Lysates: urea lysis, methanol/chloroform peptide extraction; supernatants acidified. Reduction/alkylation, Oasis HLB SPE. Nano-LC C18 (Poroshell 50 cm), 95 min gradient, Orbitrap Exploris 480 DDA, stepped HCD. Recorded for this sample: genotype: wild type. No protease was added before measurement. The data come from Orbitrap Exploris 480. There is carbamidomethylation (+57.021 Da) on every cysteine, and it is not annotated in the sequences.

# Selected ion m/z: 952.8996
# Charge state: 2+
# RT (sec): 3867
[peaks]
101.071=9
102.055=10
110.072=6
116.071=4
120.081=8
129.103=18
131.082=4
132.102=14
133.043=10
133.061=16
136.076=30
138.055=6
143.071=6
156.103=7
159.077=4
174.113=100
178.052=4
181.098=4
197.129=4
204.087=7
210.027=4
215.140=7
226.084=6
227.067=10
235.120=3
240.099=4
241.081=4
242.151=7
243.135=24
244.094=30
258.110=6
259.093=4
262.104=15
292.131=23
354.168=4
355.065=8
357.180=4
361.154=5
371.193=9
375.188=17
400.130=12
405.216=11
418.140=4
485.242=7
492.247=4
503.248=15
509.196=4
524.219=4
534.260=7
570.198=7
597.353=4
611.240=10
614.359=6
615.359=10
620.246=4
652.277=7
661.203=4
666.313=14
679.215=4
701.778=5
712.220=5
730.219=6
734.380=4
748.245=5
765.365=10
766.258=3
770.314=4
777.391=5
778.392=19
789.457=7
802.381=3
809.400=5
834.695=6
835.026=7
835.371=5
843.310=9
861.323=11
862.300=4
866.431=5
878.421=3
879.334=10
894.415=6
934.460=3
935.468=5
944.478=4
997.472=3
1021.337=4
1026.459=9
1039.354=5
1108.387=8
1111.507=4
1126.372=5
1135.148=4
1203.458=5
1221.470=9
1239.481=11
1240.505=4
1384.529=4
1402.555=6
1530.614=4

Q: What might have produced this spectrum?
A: EQCCTSICSLYQLEN
Probability: 99%

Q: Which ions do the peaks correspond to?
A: [(136.076, "immonium Y"), (244.094, "y2-H2O"), (375.188, "y3"), (133.061, "y1"), (262.104, "y2"), (503.248, "y4"), (666.313, "y5"), (400.130, "b3-H2O"), (861.323, "b7-H2O"), (1239.481, "b10"), (405.216, "internal-LYQ"), (102.055, "a1"), (133.043, "immonium C(cam)"), (879.334, "b7"), (101.071, "immonium Q"), (1221.470, "b10-H2O"), (1026.459, "y8"), (371.193, "internal-QLE"), (1108.387, "b9-H2O"), (534.260, "internal-YQLE"), (485.242, "y4-H2O"), (258.110, "b2"), (1402.555, "b11"), (1039.354, "b8"), (748.245, "b6-H2O"), (866.431, "y7"), (361.154, "internal-SIC"), (492.247, "internal-SLYQ"), (524.219, "internal-CSLY"), (661.203, "b5-H2O"), (679.215, "b5"), (418.140, "b3"), (862.300, "b7-NH3"), (240.099, "b2-H2O"), (1530.614, "b12"), (1384.529, "b11-H2O"), (241.081, "b2-NH3"), (357.180, "y3-H2O"), (766.258, "b6")]